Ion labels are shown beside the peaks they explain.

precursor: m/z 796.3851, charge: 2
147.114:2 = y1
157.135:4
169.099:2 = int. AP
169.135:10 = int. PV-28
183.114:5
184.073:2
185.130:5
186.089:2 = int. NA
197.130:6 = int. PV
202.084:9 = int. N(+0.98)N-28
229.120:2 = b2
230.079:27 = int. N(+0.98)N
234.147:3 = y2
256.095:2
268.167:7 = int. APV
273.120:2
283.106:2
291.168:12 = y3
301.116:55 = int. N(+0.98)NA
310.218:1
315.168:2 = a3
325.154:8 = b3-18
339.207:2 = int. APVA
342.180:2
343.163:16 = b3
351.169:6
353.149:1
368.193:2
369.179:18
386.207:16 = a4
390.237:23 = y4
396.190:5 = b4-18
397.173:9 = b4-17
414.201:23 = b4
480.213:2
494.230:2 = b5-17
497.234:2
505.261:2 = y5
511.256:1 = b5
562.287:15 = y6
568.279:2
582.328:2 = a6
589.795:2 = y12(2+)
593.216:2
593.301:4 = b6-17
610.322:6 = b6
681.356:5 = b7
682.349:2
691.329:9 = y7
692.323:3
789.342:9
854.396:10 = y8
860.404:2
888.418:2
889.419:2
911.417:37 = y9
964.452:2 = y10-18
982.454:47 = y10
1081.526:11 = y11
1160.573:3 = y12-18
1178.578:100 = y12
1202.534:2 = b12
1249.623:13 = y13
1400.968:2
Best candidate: LN(+0.98)NAPVAGYEGDVGSK
Reliability: firm
Alternatives: none
Elemental formula: C68H106N18O26; Calculated monoisotopic mass: 1590.7526 Da; Precursor error: +1.9 ppm; Intensity explained: 86%; Bonds covered: 14 of 15; Protein: CMP-N-acetylneuraminate-beta-galactosamide-alpha-2,3-sialyltransferase 4 (ST3GAL4, Q11206); Taxon: Homo sapiens

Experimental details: Origin (species): Homo sapiens. Digestion of the proteins employed trypsin. Ions fragmented via HCD.